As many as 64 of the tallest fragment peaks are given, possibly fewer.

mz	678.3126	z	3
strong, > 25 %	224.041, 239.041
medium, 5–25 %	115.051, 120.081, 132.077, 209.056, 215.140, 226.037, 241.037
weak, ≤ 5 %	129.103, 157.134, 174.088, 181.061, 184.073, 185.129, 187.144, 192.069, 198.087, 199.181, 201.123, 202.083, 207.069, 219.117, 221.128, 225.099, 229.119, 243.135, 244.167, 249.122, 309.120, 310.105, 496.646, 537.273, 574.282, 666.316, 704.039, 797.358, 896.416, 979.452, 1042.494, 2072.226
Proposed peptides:
1. NSSTIDALSTM(ox)VMEGSM(ox)VK (90%)
Mods: oxidation on M11 and oxidation on M17; Elemental formula: C81H141N21O33S3; Theoretical neutral mass: 2031.9163 Da; Error: -0.2 ppm; Species: Bacillus subtilis; Residues whose order the peaks leave open: N1-S2, S3-V12, G15-K19
Peak annotations:
537.27  y5
666.32  y6 +E
797.36  y7 +M
202.08  b2 +NS
129.10  y1-H2O
184.07  b2-H2O
174.09  a2

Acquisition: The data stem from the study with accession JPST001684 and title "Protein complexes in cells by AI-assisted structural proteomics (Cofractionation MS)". Material from Bacillus subtilis subsp. subtilis str. 168 was analysed. Recorded for this sample: strain: 168. Protein cleavage by trypsin. Data were collected on Q Exactive.